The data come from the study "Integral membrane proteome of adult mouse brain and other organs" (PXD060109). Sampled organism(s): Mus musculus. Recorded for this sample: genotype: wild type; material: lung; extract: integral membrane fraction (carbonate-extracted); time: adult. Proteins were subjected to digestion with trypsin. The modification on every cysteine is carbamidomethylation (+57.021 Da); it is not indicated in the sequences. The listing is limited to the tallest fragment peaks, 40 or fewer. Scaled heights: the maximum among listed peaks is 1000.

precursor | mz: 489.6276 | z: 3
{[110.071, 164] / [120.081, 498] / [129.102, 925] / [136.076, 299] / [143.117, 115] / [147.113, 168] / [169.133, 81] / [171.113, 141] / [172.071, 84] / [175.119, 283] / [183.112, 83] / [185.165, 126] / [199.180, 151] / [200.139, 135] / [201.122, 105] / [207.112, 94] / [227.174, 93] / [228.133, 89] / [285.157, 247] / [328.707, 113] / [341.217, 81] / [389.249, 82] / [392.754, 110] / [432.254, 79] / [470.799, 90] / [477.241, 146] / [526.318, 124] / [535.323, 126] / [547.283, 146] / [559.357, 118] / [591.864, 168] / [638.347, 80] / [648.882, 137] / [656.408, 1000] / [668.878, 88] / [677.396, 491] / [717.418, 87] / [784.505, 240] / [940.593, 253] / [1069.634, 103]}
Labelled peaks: 175.119 (y1 +R), 389.249 (y3 +LT), 559.357 (y5 +AV), 656.408 (y6 +P), 328.707 (y6++), 784.505 (y7 +K), 392.754 (y7++), 940.593 (y9 +GV), 470.799 (y9++), 1069.634 (y10 +E), 535.323 (y10++), 591.864 (y11++ +L), 648.882 (y12++ +N), 677.396 (y13++ +G), 171.113 (b2 +LG), 285.157 (b3 +N), 526.318 (y10-H2O++), 668.878 (y13-NH3++), 143.117 (a2), 172.071 (internal GN), 200.139 (internal NL-CO), 228.133 (internal NL)
Proposed sequence: LGNLEGVKPAVLTR
Probability: 99%
Explained intensity: 56%
Cleavages seen: 10 of 13
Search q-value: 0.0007
Observed mass: 1465.861 Da
Residues the ladder does not order: G6-V7, A10-V11, L12-T13